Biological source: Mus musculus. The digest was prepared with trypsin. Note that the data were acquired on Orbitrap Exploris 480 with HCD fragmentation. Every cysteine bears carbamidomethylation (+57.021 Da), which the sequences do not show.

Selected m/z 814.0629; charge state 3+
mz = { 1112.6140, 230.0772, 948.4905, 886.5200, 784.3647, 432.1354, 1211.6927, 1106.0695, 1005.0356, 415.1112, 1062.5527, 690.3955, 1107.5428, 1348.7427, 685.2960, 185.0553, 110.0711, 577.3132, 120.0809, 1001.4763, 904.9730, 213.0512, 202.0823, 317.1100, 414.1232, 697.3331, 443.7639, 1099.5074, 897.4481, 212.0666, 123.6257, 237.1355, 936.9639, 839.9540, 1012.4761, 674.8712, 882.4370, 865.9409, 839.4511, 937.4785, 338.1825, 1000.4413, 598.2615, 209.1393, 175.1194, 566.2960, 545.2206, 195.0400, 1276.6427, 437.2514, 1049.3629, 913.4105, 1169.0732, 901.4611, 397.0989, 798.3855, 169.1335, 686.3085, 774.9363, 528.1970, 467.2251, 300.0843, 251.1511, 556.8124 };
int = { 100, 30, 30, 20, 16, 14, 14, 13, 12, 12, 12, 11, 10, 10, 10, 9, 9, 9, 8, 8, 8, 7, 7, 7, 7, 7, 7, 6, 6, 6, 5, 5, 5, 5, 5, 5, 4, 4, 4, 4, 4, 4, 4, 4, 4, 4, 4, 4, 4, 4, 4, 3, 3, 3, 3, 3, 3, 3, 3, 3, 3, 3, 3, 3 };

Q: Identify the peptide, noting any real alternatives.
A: DNSDLSMESIHVPEPVISIAMR, probability 90%

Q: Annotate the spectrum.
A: 175.1194 [y1], 577.3132 [y5], 690.3955 [y6], 886.5200 [y8], 443.7639 [y8^2], 1112.6140 [y10], 556.8124 [y10^2], 1211.6927 [y11], 1348.7427 [y12], 674.8712 [y12^2], 774.9363 [y14^2], 839.4511 [y15^2], 904.9730 [y16^2], 948.4905 [y17^2], 1005.0356 [y18^2], 1062.5527 [y19^2], 1106.0695 [y20^2], 230.0772 [b2], 317.1100 [b3], 432.1354 [b4], 545.2206 [b5], 212.0666 [b2-18], 213.0512 [b2-17], 300.0843 [b3-17], 414.1232 [b4-18], 415.1112 [b4-17], 528.1970 [b5-17], 202.0823 [a2], 209.1393 [internal-HV-28], 237.1355 [internal-HV], 251.1511 [internal-IH], 338.1825 [internal-SIH], 437.2514 [internal-SIHV], 467.2251 [internal-ESIH], 110.0711 [imm(H)], 839.9540 [y15^2 M+1]